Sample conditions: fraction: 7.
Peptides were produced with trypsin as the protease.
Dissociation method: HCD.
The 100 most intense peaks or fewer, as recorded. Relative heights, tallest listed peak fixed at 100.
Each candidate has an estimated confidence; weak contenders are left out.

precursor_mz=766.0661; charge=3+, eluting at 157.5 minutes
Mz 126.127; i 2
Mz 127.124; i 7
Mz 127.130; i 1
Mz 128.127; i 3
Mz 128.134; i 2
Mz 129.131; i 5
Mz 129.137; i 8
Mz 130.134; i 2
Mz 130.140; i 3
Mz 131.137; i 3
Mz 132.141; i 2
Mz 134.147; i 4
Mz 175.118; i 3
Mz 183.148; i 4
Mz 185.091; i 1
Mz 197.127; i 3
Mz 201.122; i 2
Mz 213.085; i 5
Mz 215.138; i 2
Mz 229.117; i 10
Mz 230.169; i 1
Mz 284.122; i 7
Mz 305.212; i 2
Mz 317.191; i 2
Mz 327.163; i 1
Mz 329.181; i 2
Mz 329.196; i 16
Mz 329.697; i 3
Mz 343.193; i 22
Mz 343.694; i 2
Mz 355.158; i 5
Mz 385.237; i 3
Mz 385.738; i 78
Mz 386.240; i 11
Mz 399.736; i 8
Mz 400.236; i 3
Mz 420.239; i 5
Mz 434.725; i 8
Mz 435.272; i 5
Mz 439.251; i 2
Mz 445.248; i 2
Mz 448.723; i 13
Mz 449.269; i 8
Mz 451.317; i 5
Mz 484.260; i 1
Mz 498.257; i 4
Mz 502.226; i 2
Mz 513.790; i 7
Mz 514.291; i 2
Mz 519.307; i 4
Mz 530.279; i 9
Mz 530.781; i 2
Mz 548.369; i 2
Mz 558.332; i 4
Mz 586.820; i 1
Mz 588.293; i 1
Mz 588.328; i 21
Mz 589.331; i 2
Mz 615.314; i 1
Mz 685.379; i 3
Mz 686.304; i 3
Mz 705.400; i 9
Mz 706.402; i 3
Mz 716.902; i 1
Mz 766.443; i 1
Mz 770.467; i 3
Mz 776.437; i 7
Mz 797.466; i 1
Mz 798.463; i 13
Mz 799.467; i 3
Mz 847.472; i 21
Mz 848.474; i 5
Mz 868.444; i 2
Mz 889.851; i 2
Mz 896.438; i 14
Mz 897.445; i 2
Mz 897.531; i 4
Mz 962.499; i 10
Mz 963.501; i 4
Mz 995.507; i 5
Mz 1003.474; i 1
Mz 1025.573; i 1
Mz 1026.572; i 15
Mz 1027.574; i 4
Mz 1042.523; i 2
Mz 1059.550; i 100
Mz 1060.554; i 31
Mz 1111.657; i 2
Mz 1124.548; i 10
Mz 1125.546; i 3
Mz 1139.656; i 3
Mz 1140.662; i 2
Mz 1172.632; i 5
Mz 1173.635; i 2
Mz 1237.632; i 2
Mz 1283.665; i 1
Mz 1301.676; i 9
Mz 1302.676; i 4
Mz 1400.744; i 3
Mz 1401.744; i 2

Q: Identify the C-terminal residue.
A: It is arginine (R).

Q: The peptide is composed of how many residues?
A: 18 residues long.

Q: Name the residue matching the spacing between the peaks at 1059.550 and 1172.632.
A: A difference of 113.082 is observed; it matches leucine or isoleucine (L/I), residue mass 113.084.

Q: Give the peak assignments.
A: 126.127: reporter ion, 127.124: reporter ion, 127.130: reporter ion, 128.127: reporter ion, 128.134: reporter ion, 129.131: reporter ion, 129.137: reporter ion, 130.134: reporter ion, 130.140: reporter ion, 131.137: reporter ion, 132.141: reporter ion, 134.147: reporter ion, 175.118: y1, 185.091: int(PD-CO), 201.122: int(VE-CO), 213.085: int(PD), 229.117: int(VE), 284.122: int(PDA), 305.212: cleaved tag, 317.191: y3, 355.158: int(PDAA), 420.239: b1, 439.251: int(PIVE), 445.248: y4, 502.226: int(PDAAF), 519.307: b2, 530.279: y10++, 530.781: y10++ isotope, 558.332: y5, 586.820: y11++, 588.328: b3-H3PO4, 589.331: b3-H3PO4 isotope, 615.314: int(PDAAFI), 685.379: b4-H3PO4, 686.304: b3, 705.400: y6, 706.402: y6 isotope, 776.437: y7, 798.463: b5-H3PO4, 799.467: b5-H3PO4 isotope, 847.472: y8, 848.474: y8 isotope, 868.444: a5, 896.438: b5, 897.445: b5 isotope, 897.531: b6-H3PO4, 962.499: y9, 963.501: y9 isotope, 995.507: b6, 1026.572: b7-H3PO4, 1027.574: b7-H3PO4 isotope, 1042.523: y10-NH3, 1059.550: y10, 1060.554: y10 isotope, 1124.548: b7, 1125.546: b7 isotope, 1139.656: b8-H3PO4, 1140.662: b8-H3PO4 isotope, 1172.632: y11, 1173.635: y11 isotope, 1237.632: b8, 1283.665: y12-H2O, 1301.676: y12, 1302.676: y12 isotope, 1400.744: y13, 1401.744: y13 isotope

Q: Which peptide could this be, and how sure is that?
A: [TMTpro]-DVS[Phospho]PIVEIPDAAFIQAAR (prob. 99%)

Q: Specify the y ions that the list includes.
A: y1, y3, y4, y5, y6, y7, y8, y9, y10, y11, y12 and y13.

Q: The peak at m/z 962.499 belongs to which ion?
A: For m/z 962.499, the assignment is y9: the last 9 residues (DAAFIQAAR), charge 1+.

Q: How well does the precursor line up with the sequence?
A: Since the calculated m/z is 766.0685, the error works out to -3.1 ppm.

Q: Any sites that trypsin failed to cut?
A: No.